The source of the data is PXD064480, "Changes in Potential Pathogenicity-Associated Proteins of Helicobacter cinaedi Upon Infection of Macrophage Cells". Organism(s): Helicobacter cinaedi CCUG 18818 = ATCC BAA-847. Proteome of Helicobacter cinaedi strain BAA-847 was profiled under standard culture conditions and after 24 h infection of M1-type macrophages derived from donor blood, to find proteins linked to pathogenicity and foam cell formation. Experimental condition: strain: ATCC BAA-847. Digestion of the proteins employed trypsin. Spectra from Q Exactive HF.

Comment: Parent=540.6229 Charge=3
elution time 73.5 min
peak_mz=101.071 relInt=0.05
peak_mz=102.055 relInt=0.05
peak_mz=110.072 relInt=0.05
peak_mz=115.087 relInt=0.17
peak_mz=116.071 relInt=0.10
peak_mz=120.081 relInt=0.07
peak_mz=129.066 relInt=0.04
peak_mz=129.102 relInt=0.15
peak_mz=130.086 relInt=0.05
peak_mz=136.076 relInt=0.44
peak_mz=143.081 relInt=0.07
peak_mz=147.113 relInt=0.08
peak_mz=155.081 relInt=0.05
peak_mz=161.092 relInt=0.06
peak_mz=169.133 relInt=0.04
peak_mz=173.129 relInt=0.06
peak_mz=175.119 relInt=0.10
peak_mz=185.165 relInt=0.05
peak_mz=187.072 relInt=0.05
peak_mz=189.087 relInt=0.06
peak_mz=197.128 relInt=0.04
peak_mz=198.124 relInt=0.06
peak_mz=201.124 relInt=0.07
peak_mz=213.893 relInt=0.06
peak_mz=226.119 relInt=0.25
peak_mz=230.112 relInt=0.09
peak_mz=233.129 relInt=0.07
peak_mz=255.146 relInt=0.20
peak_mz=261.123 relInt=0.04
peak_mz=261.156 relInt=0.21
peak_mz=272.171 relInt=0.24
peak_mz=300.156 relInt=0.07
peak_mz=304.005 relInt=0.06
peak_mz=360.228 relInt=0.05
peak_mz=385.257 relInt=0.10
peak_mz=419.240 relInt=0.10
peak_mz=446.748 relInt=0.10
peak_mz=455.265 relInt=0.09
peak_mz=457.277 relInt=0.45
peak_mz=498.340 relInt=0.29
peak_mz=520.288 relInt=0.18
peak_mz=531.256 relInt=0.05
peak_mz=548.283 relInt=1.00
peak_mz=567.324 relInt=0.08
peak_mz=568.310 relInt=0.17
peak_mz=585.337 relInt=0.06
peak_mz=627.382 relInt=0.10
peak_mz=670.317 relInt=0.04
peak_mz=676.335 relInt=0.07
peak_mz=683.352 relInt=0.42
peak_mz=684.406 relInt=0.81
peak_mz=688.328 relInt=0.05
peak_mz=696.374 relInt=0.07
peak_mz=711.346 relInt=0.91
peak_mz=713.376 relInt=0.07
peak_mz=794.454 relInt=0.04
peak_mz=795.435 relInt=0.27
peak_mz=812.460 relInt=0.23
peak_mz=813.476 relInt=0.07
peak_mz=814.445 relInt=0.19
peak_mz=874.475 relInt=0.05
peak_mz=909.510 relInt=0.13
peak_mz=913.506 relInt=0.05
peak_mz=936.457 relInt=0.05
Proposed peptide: RYVEYPQGELLPR
Chance of being right: 99%
Molecular formula: C74H114N20O21
Precursor error: +0.1 ppm
Bond coverage: 10 of 12
Source protein: Hydrogenase expression/formation protein (hypE, A0AAI8MM72)
Protein positions: 322-334
Organism: Helicobacter cinaedi
Precursor neutral mass: 1618.847 Da
Order not fixed by the main ion series: R1-V3
Fragment assignments:
immonium Q	101.071
immonium E	102.055
immonium Y	136.076
y_1	175.119
GE internal	187.072
PQ-CO internal	198.124
PQ internal	226.119
YP-CO internal	233.129
y_2-NH3	255.146
YP internal	261.123
y_2	272.171
GEL internal	300.156
y_3	385.257
b_3	419.240
y_8-NH3 2+	446.748
y_8 2+	455.265
y_4	498.340
a_4	520.288
b_4-NH3	531.256
b_4	548.283
y_5	627.382
a_5	683.352
y_6	684.406
b_5	711.346
y_7-H2O	794.454
y_7-NH3	795.435
y_7	812.460
y_8	909.510
b_7	936.457